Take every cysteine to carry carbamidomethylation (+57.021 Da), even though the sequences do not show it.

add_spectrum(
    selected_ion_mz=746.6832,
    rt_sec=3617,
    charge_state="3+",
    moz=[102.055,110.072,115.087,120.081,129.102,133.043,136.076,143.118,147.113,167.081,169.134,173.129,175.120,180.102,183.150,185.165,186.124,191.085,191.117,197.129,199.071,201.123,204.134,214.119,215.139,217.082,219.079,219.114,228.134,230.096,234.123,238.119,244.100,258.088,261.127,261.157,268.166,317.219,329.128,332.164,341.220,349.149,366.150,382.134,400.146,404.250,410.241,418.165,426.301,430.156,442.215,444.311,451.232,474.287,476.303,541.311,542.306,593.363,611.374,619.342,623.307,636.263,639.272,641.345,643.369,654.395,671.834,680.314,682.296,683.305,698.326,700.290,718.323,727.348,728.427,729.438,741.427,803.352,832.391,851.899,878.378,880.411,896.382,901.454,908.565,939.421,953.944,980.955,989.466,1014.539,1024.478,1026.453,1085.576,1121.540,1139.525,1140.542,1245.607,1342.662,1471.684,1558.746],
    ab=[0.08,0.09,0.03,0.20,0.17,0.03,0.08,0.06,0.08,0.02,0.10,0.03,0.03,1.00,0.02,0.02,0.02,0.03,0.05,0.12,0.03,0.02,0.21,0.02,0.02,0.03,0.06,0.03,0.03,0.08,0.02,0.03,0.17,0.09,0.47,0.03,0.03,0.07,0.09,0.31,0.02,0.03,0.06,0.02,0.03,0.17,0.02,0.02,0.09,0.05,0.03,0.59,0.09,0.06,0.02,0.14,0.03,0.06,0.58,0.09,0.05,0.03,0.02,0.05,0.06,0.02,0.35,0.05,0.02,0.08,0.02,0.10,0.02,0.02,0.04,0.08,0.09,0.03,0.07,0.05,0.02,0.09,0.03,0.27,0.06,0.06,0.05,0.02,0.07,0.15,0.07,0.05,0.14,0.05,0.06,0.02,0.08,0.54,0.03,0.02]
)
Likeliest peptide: LM(+15.99)AFGGSSEPCALCSLHSIGK (0.99)
Elemental formula: C94H152N26O31S3 | Monoisotopic mass: 2237.0279 Da | Explained intensity: 52% | Taxon: Homo sapiens | Order not fixed by the main ion series: L1-M2, G6-S7, S8-E9
Peaks accounted for: 1342.662 = y12, 261.127 = b2, 671.834 = y12++, 332.164 = b3, 901.454 = y8, 204.134 = y2, 120.081 = F immonium, 404.250 = y4, 129.102 = y1-H2O, 1014.539 = y9, 1085.576 = y10, 541.311 = y5, 197.129 = b2-CH4SO, 741.427 = y7, 451.232 = y8++, 110.072 = H immonium, 329.128 = int PCA, 880.411 = y17++, 1245.607 = y11, 147.113 = y1, 102.055 = E immonium, 989.466 = y19++, 317.219 = y3, 366.150 = int M(+15.99)AF, 219.079 = int M(+15.99)A, 680.314 = b7, 851.899 = y16++, 953.944 = y18++, 191.117 = int AF-CO, 623.307 = y11++, 217.082 = int SE, 268.166 = b3-CH4SO, 173.129 = int SL-CO, 191.085 = int M(+15.99)A-CO, 442.215 = int PCAL, 219.114 = int AF, 896.382 = b9, 199.071 = int SE-H2O, 133.043 = C(cam) immonium, 349.149 = int FGGS, 878.378 = b9-H2O, 201.123 = int SL, 186.124 = y2-H2O, 1558.746 = y14, 980.955 = y19-NH3++, 654.395 = y6, 727.348 = y13-H2O++

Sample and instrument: Sample: Homo sapiens. Experimental condition: material: liver tissue; method: LC-MS/MS, Q Exactive HF. Fragmentation method: HCD.